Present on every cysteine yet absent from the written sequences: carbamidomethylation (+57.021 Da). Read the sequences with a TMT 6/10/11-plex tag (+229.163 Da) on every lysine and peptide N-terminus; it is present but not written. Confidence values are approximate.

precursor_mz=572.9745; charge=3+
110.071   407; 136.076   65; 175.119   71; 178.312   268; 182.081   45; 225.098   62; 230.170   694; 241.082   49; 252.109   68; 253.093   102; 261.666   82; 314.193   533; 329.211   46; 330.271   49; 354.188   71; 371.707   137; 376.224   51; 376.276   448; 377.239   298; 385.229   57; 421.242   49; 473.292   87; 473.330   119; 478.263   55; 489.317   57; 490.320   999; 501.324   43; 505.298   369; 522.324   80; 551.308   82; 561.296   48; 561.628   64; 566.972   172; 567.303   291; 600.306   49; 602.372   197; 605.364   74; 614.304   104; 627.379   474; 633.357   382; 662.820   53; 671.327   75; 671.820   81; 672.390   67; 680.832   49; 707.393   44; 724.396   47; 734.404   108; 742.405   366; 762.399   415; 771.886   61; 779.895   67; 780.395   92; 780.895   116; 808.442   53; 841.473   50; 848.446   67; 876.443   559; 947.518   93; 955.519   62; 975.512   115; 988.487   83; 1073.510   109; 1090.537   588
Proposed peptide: FQQENVDHNK (confident, 99%)
Modified residues: only the fixed ones; Molecular formula: C69[13C]8H119N19[15N]2O23; Share of listed intensity explained: 78%; Bonds covered: 9 of 9
Peak assignments: 110.071 -> immonium H | 225.098 -> int(DH-CO) | 230.170 -> tag ion | 252.109 -> int(HN) | 253.093 -> int(DH) | 314.193 -> y3++ | 371.707 -> y4++ | 376.276 -> y1 | 377.239 -> b1 | 421.242 -> y5++ | 473.292 -> y2-NH3 | 478.263 -> y6++ | 490.320 -> y2 | 505.298 -> b2 | 566.972 -> p-H2O+++ | 567.303 -> p-NH3+++ | 605.364 -> a3 | 614.304 -> b8++ | 627.379 -> y3 | 633.357 -> b3 | 671.327 -> b9++ | 724.396 -> y4-H2O | 734.404 -> a4 | 742.405 -> y4 | 762.399 -> b4 | 841.473 -> y5 | 848.446 -> a5 | 876.443 -> b5 | 947.518 -> a6 | 955.519 -> y6 | 975.512 -> b6 | 1073.510 -> b7-NH3 | 1090.537 -> b7

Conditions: The sample is from Arabidopsis thaliana. The protease used was trypsin. Fragmentation by HCD; spectra measured on Orbitrap Fusion Lumos.